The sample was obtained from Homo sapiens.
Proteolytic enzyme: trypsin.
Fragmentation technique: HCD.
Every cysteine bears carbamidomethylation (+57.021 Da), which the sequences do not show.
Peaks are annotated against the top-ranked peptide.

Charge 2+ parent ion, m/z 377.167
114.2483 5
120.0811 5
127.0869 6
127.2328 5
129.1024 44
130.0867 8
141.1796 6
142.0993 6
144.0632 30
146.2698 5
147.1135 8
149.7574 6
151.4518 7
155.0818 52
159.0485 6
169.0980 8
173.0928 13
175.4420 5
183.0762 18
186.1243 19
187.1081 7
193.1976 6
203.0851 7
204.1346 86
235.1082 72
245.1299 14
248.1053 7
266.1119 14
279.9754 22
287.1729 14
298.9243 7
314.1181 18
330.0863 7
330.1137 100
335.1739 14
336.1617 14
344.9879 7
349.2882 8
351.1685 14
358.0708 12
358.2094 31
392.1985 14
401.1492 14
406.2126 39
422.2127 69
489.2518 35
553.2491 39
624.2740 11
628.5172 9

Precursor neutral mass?
752.319 Da, i.e. (m/z − 1.00728) × 2.

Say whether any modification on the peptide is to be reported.
Yes. To be listed: oxidation on M3.

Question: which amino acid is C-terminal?
Lysine, i.e. K.

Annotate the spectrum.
{"y1-H2O": 129.1024, "y1-NH3": 130.0867, "y1": 147.1135, "a2": 173.0928, "b2-H2O": 183.0762, "y2-H2O": 186.1243, "y2-NH3": 187.1081, "y2": 204.1346, "b3-H2O": 330.1137, "y3": 335.1739, "b4-H2O": 401.1492, "y4": 406.2126, "y5-CH4SO": 489.2518, "y5": 553.2491}

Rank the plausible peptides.
EAM[+15.9949]AMGK - 0.98

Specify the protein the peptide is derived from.
DENN domain-containing protein 10 (DENND10, Q8TCE6), residues 268 to 274 (not unique: other genes encoding it, 1).